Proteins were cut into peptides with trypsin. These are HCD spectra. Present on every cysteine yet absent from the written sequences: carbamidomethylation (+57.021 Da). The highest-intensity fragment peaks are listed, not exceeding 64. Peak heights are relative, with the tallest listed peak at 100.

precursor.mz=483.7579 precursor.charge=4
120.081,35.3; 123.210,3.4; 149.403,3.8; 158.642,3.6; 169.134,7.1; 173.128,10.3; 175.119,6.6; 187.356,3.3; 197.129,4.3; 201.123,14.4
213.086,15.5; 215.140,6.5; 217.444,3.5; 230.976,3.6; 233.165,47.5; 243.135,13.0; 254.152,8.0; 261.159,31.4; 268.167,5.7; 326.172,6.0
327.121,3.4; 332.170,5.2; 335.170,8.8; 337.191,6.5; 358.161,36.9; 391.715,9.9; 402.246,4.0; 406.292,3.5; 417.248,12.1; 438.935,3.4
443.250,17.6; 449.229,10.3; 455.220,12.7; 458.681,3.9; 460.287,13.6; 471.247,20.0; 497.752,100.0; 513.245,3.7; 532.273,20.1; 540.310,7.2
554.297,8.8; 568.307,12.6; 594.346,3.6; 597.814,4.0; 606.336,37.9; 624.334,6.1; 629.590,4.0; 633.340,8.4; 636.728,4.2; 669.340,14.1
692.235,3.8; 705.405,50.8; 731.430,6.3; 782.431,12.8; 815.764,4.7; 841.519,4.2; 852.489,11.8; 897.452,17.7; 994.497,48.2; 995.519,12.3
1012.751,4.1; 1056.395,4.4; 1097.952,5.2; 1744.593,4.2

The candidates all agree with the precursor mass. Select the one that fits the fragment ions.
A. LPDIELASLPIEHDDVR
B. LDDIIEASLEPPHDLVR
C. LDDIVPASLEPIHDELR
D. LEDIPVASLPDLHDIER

D: LEDIPVASLPDLHDIER. The b and y ions that match come to 3 for A, 1 for B, 7 for C and 19 for D.

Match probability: 0.99
Peak assignments:
y1	175.119
y3	417.248
y4	532.273
y5	669.340
y5++	335.170
y6	782.431
y6++	391.715
y7	897.452
y7++	449.229
y8	994.497
y8++	497.752
y8+++	332.170
y9++	554.297
y10++	597.814
y11++	633.340
b2	243.135
b3	358.161
b4	471.247
b5	568.307
y5-H2O++	326.172
y11-H2O++	624.334
a2	215.140
a4	443.250
int. PV-CO	169.134
int. SL-CO	173.128
int. PV	197.129
int. SL	201.123
int. PD	213.086
int. PVA	268.167